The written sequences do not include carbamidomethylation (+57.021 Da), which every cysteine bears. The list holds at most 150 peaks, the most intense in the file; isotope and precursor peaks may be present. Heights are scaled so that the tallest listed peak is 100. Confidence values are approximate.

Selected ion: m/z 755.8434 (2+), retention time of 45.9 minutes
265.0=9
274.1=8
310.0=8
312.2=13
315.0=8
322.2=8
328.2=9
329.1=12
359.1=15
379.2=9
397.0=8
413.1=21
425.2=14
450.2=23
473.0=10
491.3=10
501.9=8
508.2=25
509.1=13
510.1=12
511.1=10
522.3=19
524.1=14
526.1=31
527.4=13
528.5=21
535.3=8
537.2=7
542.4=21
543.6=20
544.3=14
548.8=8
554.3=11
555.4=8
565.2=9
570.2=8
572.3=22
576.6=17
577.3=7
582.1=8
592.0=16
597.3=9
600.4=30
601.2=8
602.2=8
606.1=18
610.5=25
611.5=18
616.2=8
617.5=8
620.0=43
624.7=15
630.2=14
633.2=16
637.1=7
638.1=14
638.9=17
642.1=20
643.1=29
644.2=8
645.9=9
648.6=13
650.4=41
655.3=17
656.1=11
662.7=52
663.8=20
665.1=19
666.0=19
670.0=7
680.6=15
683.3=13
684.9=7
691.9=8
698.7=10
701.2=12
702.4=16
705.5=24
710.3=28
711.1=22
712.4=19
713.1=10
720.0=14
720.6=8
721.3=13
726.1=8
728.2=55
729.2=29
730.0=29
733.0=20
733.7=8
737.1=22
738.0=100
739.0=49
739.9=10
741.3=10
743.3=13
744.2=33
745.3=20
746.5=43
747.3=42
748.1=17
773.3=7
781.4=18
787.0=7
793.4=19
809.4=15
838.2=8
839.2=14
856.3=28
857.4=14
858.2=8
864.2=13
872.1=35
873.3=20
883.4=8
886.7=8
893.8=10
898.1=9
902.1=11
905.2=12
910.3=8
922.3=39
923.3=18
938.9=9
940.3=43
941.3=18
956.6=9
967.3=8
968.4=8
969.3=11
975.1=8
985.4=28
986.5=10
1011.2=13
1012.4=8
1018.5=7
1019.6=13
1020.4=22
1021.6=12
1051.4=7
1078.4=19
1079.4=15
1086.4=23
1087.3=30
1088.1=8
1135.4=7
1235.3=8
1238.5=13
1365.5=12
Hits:
- (pyro)-QAELTEQWEHEK (very strong)
PTMs: cyclisation to pyroglutamate on the N-terminus; Chemical formula: C66H95N17O24; Calculated monoisotopic mass: 1509.6736 Da; Precursor error: -0.9 ppm; Matched intensity: 16%; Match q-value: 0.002; Order not shown by the fragments: Q1-E3, E11-K12
Ion assignments: b3 (312.2), a4 (397.0), y3 (413.1), b4 (425.2), b5 (526.1), y9^2 (600.4), b6-H2O (637.1), b6 (655.3), y5 (728.2), y5 13C (729.2), parent-H2O^2 (746.5), y6 (856.3), y6 13C (857.4), b8 (969.3), y7 (985.4), y7 13C (986.5), y8 (1086.4), b10 (1235.3)

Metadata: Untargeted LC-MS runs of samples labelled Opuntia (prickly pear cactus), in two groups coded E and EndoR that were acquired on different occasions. The digest was prepared with trypsin. Peptides were fragmented with CID. Expect fragment mass errors of up to 0.5 m/z.